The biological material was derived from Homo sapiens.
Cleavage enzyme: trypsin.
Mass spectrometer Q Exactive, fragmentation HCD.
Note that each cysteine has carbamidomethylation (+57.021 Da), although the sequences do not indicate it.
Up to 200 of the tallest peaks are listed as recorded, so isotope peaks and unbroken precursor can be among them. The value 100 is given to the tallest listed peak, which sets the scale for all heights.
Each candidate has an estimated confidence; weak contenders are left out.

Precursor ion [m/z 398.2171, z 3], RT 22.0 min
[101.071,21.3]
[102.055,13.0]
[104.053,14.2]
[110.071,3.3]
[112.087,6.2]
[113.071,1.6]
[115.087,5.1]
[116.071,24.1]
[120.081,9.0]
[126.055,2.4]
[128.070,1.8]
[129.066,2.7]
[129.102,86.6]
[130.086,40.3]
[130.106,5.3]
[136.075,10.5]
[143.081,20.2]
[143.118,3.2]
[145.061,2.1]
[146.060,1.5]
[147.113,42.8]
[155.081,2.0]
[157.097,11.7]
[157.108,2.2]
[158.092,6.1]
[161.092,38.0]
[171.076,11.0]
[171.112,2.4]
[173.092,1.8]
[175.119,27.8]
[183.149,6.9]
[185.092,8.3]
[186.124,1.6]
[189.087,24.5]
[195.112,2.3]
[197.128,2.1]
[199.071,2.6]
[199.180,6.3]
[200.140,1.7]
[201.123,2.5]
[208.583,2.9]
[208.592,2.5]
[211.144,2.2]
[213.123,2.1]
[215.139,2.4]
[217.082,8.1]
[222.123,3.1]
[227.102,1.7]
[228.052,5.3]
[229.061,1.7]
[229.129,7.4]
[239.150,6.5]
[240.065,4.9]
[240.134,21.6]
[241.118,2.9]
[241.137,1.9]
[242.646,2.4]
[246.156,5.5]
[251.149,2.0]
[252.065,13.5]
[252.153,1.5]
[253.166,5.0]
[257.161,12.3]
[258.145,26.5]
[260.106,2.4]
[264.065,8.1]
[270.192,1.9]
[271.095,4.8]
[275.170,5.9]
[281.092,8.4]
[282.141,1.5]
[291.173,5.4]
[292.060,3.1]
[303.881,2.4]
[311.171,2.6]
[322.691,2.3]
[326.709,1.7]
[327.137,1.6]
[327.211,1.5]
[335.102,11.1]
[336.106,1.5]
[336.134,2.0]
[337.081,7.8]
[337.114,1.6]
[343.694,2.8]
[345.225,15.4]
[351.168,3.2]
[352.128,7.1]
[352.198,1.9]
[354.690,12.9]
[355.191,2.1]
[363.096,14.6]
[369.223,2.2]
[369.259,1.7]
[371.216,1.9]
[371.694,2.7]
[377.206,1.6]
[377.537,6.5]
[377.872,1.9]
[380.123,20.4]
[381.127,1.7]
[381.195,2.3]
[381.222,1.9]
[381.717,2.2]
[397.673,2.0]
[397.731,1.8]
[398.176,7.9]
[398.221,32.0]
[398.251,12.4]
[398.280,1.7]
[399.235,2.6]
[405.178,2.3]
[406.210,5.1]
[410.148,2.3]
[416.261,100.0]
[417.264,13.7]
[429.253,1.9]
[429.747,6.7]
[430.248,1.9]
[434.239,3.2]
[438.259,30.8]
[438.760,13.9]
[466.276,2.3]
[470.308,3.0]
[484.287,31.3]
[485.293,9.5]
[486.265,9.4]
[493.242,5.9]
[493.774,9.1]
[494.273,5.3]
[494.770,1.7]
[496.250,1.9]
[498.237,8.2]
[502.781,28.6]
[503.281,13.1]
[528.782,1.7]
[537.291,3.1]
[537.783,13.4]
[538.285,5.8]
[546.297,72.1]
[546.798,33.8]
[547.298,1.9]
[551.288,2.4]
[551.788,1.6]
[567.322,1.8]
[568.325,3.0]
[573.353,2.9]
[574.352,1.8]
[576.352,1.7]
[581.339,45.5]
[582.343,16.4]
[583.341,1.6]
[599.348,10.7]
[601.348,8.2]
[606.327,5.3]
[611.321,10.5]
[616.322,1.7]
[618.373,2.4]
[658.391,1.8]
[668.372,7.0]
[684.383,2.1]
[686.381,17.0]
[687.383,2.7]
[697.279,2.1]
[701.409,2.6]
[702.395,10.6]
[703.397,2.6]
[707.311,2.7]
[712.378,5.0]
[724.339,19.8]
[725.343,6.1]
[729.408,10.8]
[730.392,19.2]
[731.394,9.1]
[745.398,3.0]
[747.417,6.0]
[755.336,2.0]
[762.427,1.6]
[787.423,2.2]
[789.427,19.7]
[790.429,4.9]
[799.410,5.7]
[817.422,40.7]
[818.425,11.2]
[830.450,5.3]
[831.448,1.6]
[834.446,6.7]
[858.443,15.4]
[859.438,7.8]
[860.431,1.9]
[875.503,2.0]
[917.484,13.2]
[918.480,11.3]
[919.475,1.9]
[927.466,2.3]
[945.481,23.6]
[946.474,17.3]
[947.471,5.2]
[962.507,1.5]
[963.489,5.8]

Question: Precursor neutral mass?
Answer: Taking the proton mass 1.00728 off the m/z and then multiplying by 3 gives 1191.629 Da.

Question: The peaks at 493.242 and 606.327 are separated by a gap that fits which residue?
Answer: The spacing of 113.085 matches leucine or isoleucine (L/I), whose residue mass is 113.084.

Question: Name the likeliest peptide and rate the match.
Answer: TSELRLSMQK
Match probability: 0.99
Alternatives: none

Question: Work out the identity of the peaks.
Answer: 101.071 Imm-Q, 102.055 Imm-E, 104.053 Imm-M, 112.087 Imm-R-NH3, 129.102 y1-H2O, 130.086 y1-NH3, 130.106 y1-H2O 13C, 147.113 y1, 161.092 a2, 171.076 b2-H2O, 189.087 b2, 257.161 y2-H2O, 258.145 y2-NH3, 275.170 y2, 381.222 int. ELR-H2O, 381.717 y6++, 399.235 int. ELR, 406.210 y3, 429.253 y7-H2O++, 429.747 y7-NH3++, 430.248 y7-NH3++ 13C, 438.259 y7++, 438.760 y7++ 13C, 470.308 int. LRLS, 486.265 int. SELR, 493.242 y4, 493.774 y8-H2O++, 494.273 y8-H2O++ 13C, 494.770 y8-H2O++ 13C2, 502.781 y8++, 503.281 y8++ 13C, 537.291 y9-H2O++, 537.783 y9-NH3++, 538.285 y9-NH3++ 13C, 546.297 y9++, 546.798 y9++ 13C, 547.298 y9++ 13C2, 606.327 y5, 745.398 y6-NH3, 762.427 y6, 787.423 b7, 875.503 y7

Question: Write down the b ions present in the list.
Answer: b2 and b7.

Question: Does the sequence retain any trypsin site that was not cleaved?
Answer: 1; cleavage was missed after R5.

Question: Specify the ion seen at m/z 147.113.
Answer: That peak, m/z 147.113, is y1: the last residue (K), charge 1+.